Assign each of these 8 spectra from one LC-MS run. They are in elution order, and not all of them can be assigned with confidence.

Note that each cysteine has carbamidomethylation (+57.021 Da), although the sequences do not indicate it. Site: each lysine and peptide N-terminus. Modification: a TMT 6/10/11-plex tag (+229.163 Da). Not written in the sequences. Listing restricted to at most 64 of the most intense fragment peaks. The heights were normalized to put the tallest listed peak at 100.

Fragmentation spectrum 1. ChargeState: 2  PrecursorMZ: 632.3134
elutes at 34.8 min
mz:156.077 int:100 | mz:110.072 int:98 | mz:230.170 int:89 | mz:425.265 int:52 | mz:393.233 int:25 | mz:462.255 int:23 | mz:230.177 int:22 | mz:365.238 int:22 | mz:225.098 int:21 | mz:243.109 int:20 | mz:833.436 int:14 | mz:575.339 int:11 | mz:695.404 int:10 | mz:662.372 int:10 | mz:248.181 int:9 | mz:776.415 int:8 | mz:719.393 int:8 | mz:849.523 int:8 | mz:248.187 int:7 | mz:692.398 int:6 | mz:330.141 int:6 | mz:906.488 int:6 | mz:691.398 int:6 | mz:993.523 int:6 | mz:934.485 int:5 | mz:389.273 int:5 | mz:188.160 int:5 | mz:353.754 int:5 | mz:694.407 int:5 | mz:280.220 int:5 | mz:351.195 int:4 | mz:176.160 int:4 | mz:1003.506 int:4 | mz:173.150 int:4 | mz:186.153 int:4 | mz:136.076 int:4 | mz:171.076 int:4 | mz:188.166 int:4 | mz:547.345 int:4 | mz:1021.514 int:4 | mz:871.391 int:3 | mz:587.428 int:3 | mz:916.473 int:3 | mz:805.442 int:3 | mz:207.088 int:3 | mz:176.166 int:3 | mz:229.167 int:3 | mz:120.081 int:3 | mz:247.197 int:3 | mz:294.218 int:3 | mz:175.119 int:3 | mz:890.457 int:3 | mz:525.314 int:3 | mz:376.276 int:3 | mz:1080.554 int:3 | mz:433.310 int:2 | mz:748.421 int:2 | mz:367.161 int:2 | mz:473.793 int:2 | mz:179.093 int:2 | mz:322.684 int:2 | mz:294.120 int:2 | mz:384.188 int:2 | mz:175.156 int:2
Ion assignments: immonium H = 110.072; immonium Y = 136.076; y1 = 156.077; y2-H2O = 225.098; intact tag = 230.170; y2 = 243.109; y3 = 330.141; a1 = 365.238; b1 = 393.233; b2 = 462.255; a3 = 547.345; b3 = 575.339; b4 = 662.372; a5 = 691.398; b5 = 719.393; a6 = 748.421; b6 = 776.415; a7 = 805.442; b7 = 833.436; y10 = 871.391; a8 = 906.488; b8-H2O = 916.473; b8 = 934.485; a9 = 993.523; b9-H2O = 1003.506; b9 = 1021.514
Possible sequences:
#1 YS[Dehydrated]LSGGGTSSH (confidence 90%)

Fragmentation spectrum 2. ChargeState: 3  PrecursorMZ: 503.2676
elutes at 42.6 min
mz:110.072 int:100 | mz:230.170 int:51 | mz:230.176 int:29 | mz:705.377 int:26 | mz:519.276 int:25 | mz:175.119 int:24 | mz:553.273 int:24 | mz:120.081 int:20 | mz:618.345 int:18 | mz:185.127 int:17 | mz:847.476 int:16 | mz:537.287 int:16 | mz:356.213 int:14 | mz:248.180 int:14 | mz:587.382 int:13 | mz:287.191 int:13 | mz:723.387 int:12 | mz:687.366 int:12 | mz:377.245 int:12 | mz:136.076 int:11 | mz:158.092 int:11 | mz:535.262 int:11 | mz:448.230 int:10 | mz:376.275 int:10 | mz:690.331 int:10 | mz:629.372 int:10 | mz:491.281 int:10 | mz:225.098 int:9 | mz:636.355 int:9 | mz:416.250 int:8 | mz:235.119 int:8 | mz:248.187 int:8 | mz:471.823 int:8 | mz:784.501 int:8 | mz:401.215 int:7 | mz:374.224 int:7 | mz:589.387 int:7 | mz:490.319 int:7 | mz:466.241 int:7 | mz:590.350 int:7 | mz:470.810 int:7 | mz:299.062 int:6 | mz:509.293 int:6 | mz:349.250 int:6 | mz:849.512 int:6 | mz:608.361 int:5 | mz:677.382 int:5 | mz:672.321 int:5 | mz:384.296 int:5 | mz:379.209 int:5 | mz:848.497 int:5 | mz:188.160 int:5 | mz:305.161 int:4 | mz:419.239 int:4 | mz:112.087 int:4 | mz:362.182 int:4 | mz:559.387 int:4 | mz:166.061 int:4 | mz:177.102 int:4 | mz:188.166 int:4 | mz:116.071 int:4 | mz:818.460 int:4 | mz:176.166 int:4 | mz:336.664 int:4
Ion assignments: nothing assigned
Possible sequences: no reliable match

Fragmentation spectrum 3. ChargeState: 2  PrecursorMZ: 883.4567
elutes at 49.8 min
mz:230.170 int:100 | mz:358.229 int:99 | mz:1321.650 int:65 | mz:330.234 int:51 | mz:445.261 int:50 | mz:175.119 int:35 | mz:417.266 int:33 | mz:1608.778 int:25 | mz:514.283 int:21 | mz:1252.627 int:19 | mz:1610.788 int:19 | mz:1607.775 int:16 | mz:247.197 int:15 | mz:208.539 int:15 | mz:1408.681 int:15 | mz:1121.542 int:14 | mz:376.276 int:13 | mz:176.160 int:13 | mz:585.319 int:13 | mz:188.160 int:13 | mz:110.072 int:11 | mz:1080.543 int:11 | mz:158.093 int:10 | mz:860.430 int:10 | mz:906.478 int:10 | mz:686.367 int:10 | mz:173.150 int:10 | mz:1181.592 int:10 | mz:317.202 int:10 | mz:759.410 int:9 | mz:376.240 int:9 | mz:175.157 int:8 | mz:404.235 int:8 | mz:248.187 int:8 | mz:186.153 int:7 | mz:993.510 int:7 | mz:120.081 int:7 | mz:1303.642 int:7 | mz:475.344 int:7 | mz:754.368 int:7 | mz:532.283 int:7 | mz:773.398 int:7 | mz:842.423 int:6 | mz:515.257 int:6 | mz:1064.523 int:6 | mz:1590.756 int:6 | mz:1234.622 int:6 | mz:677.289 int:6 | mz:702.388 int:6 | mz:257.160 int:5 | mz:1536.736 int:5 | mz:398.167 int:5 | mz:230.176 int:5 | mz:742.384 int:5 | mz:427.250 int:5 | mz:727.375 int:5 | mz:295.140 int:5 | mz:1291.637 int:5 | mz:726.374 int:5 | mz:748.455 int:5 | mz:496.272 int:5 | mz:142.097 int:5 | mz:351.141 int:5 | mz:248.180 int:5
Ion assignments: immonium F = 120.081; y1-NH3 = 158.093; y1 = 175.119; intact tag = 230.170; y2-NH3 = 257.160; a1 = 330.234; b1 = 358.229; a2 = 417.266; b2-H2O = 427.250; b2 = 445.261; b3-H2O = 496.272; b3 = 514.283; y6-NH3 = 515.257; y6 = 532.283; b4 = 585.319; b5 = 686.367; y8 = 702.388; y9-NH3 = 742.384; y9 = 759.410; b6 = 773.398; b7-H2O = 842.423; b7 = 860.430; y10 = 906.478; y11 = 993.510; b9 = 1064.523; y12 = 1080.543; b10 = 1121.542; y13 = 1181.592; b11 = 1234.622; y14 = 1252.627; b12 = 1291.637; y15-H2O = 1303.642; y15 = 1321.650; y16 = 1408.681
Possible sequences:
#1 QSS[Dehydrated]ATSSFGGLGGGSVR (confidence 90%)

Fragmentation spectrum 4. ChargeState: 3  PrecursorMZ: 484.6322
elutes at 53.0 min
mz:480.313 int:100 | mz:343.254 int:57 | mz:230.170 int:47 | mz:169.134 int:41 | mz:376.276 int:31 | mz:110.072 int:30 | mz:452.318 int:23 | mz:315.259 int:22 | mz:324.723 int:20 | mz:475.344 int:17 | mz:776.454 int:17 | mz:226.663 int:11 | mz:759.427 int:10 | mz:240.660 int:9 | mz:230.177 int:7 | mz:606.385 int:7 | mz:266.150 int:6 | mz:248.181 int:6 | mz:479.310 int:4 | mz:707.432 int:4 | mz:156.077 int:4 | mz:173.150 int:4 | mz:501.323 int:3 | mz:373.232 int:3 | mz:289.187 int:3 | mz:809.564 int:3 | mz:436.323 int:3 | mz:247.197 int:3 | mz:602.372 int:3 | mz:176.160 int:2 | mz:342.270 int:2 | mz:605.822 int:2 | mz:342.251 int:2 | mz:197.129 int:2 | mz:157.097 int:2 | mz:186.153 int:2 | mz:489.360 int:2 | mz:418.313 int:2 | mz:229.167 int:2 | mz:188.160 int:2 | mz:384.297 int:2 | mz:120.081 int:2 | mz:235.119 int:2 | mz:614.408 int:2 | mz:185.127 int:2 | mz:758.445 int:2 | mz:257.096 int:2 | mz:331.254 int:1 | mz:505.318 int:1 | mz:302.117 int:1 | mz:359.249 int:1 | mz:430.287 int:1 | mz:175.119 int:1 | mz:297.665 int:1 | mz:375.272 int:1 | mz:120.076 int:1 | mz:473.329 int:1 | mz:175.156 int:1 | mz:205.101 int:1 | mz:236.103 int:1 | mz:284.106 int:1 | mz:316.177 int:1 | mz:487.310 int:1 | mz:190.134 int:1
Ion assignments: immonium H = 110.072; int PV-CO = 169.134; int PV = 197.129; intact tag = 230.170; int HP = 235.119; b2²⁺ = 240.660; int PVS[Dehydrated] = 266.150; int S[Dehydrated]TM-H2O = 284.106; b3²⁺ = 289.187; int S[Dehydrated]TM = 302.117; a1 = 315.259; b1 = 343.254; y1-NH3 = 359.249; b5²⁺ = 373.232; y1 = 376.276; a2 = 452.318; y2 = 475.344; b2 = 480.313; y3 = 606.385; y4 = 707.432; y5-H2O = 758.445; y5-NH3 = 759.427; y5 = 776.454
Possible sequences:
#1 IHPVS[Dehydrated]TMVK (confidence 90%)

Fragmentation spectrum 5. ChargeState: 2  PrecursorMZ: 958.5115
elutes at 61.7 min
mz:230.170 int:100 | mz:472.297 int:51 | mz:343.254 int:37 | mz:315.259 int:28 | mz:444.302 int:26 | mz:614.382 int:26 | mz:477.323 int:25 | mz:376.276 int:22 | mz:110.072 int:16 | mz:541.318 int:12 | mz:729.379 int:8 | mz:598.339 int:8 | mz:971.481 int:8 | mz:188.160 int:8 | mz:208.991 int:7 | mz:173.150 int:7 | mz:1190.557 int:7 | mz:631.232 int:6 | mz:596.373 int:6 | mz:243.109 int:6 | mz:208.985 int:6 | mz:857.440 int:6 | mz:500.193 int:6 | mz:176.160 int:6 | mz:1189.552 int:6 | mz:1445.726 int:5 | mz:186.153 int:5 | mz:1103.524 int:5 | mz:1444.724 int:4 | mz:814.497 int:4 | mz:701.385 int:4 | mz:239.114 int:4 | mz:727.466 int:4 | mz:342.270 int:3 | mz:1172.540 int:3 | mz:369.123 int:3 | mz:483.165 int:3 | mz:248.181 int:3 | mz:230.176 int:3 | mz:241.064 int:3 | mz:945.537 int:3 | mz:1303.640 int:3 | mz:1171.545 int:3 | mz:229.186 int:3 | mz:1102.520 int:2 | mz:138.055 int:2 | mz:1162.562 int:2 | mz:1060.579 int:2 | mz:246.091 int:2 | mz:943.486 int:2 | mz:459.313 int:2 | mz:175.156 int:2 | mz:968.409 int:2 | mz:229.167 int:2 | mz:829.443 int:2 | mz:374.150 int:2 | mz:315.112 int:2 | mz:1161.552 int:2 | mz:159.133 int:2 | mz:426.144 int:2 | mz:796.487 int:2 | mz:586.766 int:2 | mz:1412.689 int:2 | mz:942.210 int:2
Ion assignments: immonium H = 110.072; intact tag = 230.170; int HT = 239.114; int QN = 243.109; int NM = 246.091; a1 = 315.259; b1 = 343.254; int MQN = 374.150; y1 = 376.276; a2 = 444.302; y2-H2O = 459.313; b2 = 472.297; y2 = 477.323; b3 = 541.318; y3-H2O = 596.373; b4 = 598.339; y3 = 614.382; a5 = 701.385; y4 = 727.466; b5 = 729.379; y5-H2O = 796.487; y5 = 814.497; a6 = 829.443; b6 = 857.440; a7 = 943.486; y6 = 945.537; b7 = 971.481; b8 = 1102.520; a9 = 1161.552; a9 M+1 = 1162.562; b9-H2O = 1171.545; b9-H2O M+1 = 1172.540; b9 = 1189.552; b9 M+1 = 1190.557; y11 = 1444.724; y11 M+1 = 1445.726
Possible sequences:
#1 LES[Dehydrated]GMQNMSIHTK (confidence 90%)

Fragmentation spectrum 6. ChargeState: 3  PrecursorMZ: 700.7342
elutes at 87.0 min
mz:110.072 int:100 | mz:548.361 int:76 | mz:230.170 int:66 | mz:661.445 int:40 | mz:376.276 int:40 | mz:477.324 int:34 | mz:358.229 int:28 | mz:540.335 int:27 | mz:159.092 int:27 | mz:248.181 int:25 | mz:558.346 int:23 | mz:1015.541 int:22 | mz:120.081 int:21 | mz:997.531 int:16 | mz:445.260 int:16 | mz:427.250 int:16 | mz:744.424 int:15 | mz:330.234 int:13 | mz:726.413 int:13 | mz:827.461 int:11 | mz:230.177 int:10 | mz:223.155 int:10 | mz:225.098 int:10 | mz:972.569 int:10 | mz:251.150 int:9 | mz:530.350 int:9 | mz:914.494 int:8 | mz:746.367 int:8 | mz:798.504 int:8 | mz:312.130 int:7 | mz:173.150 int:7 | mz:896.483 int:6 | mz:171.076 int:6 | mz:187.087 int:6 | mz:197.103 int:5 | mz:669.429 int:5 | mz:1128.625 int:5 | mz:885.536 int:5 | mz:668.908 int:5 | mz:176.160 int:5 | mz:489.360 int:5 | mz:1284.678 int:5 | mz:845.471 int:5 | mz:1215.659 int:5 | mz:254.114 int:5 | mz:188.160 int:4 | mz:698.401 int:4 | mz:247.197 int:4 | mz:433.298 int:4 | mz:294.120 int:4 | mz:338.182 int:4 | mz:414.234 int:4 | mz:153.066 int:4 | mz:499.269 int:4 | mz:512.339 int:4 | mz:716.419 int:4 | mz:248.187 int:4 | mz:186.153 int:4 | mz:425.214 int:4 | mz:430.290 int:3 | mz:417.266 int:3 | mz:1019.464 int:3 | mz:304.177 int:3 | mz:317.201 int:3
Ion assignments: nothing assigned
Possible sequences: no peptide assigned

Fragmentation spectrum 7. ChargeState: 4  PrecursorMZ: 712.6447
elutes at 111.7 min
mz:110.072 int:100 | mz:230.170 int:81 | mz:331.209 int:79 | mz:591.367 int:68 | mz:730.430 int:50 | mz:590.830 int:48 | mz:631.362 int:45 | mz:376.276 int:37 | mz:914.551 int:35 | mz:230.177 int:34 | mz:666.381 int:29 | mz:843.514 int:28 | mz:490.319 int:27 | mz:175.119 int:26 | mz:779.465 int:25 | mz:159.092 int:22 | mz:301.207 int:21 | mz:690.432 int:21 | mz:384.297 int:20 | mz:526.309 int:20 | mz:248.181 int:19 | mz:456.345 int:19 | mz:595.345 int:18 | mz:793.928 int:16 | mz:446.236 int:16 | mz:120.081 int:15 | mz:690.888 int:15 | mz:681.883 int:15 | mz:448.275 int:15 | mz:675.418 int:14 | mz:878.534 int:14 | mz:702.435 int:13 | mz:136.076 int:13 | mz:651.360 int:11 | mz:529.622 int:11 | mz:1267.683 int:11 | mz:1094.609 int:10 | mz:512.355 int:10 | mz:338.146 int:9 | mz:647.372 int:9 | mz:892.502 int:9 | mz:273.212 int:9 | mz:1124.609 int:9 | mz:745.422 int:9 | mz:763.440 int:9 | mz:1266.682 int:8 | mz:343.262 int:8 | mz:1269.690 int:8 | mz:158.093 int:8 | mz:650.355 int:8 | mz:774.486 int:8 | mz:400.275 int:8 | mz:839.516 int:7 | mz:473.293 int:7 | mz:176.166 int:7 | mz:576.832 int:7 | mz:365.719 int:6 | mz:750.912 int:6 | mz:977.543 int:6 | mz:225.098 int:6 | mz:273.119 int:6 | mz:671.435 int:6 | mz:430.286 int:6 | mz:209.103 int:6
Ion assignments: immonium H = 110.072; immonium W = 159.092; int AH = 209.103; int SH = 225.098; intact tag = 230.170; int TGN = 273.119; int AHE = 338.146; y1 = 376.276; b2 = 430.286; y2-NH3 = 473.293; y2 = 490.319; b8²⁺ = 526.309; b13³⁺ = 529.622; b9²⁺ = 590.830; y3 = 591.367; b4 = 631.362; b10²⁺ = 647.372; b11-H2O²⁺ = 681.883; y4 = 690.432; b11²⁺ = 690.888; a5 = 702.435; b5 = 730.430; b13²⁺ = 793.928; b6 = 843.514; b7 = 914.551
Possible sequences:
#1 SLSNVIAHEISHS[Dehydrated]WTGNLVTNK (confidence 45%)
#2 SLSNVIAHEIS[Dehydrated]HSWTGNLVTNK (confidence 45%)
The site of the modification is ambiguous.

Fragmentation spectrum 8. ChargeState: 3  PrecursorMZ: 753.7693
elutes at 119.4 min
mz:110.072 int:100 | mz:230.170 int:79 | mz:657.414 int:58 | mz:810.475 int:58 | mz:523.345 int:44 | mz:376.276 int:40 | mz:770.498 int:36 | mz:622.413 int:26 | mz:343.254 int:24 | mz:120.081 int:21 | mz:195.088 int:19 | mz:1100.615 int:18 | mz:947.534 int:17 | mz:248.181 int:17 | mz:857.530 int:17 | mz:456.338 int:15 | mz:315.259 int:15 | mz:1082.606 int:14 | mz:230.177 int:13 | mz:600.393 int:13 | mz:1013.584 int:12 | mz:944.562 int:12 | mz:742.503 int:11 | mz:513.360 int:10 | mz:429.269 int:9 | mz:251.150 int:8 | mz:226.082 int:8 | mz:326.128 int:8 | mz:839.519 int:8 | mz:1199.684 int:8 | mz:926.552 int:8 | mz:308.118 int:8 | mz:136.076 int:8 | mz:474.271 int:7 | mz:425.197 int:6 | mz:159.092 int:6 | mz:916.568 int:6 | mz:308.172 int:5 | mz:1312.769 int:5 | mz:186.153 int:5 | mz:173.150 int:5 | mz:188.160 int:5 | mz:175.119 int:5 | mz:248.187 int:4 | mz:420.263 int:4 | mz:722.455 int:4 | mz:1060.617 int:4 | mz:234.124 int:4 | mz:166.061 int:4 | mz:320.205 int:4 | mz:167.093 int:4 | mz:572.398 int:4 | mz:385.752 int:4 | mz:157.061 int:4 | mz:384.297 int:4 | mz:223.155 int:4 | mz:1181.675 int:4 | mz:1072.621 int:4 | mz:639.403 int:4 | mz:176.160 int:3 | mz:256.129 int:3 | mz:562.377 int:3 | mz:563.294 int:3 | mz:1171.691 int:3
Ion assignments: immonium H = 110.072; immonium F = 120.081; int SS[Dehydrated] = 157.061; int HG-CO = 167.093; int HG = 195.088; int LH-CO = 223.155; intact tag = 230.170; int LH = 251.150; int S[Dehydrated]SV = 256.129; int LHG = 308.172; a1 = 315.259; int HGM = 326.128; b1 = 343.254; y1 = 376.276; int HGMV = 425.197; b2 = 456.338; y6²⁺ = 474.271; b3 = 513.360; y2 = 523.345; a4 = 572.398; b4 = 600.393; y3 = 622.413; b5-H2O = 639.403; b5 = 657.414; a6 = 742.503; b6 = 770.498; y5 = 810.475; b7-H2O = 839.519; b7 = 857.530; a8 = 916.568; b8-H2O = 926.552; b8 = 944.562; y6 = 947.534; b9 = 1013.584; y7 = 1060.617; a10 = 1072.621; b10-H2O = 1082.606; b10 = 1100.615; a11 = 1171.691; b11-H2O = 1181.675; b11 = 1199.684; b12 = 1312.769
Possible sequences:
#1 ILGSGISSS[Dehydrated]SVLHGMVFK (confidence 55%)
#2 ILGSGISSSS[Dehydrated]VLHGMVFK (confidence 30%)
#3 ILGSGISS[Dehydrated]SSVLHGMVFK (confidence 5%)
The site of the modification is ambiguous.

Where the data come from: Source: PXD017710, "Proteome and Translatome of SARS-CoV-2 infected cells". The sample was sourced from Homo sapiens. Experimental condition: run type: fraction series; material: cells; fraction: 8. The protease here was trypsin. Peptides were fragmented with HCD and the spectra were recorded on Q Exactive HF.